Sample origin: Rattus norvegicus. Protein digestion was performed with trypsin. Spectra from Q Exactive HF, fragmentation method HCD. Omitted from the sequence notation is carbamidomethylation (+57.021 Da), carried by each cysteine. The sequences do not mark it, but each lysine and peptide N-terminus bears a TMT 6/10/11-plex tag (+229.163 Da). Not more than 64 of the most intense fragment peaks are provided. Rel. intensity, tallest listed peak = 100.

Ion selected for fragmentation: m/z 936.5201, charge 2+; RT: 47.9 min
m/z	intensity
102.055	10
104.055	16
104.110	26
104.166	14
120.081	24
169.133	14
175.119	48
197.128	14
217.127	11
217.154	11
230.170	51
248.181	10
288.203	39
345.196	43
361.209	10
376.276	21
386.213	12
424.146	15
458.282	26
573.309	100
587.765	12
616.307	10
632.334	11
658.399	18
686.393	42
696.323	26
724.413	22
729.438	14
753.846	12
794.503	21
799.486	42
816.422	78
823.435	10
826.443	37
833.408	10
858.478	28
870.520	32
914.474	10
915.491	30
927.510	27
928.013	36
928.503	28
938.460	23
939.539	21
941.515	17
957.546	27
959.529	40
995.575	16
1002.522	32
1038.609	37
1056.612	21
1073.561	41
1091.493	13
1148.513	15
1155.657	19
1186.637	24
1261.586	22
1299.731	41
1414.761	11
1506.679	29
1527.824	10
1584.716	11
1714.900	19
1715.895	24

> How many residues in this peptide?
16 residues in total.

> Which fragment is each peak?
| m/z | ion |
|---|---|
| 175.119 | y1+ +R |
| 632.334 | y6+ |
| 816.422 | y8+ +PS |
| 915.491 | y9+ +V |
| 1002.522 | y10+ +S |
| 1073.561 | y11+ +A |
| 1186.637 | y12+ +L |
| 1299.731 | y13+ +L |
| 1414.761 | y14+ +D |
| 345.196 | b1+ +D |
| 458.282 | b2+ +L |
| 573.309 | b3+ +D |
| 686.393 | b4+ +L |
| 870.520 | b6+ +LA |
| 957.546 | b7+ +S |
| 1056.612 | b8+ +V |
| 939.539 | b7-H2O+ |
| 1038.609 | b8-H2O+ |
| 658.399 | a4+ |
| 927.510 | parent-H2O++ |
| 928.013 | parent-NH3++ |
| 169.133 | int(VP-CO) |
| 197.128 | int(VP) |
| 230.170 | whole tag |

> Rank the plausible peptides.
- DLDLLASVPSPSSVSR 99%

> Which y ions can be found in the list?
y1, y6, y8, y9, y10, y11, y12, y13 and y14.

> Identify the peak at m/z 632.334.
mz=632.334; ion=y6+; description=the last 6 residues (PSSVSR), charge 1+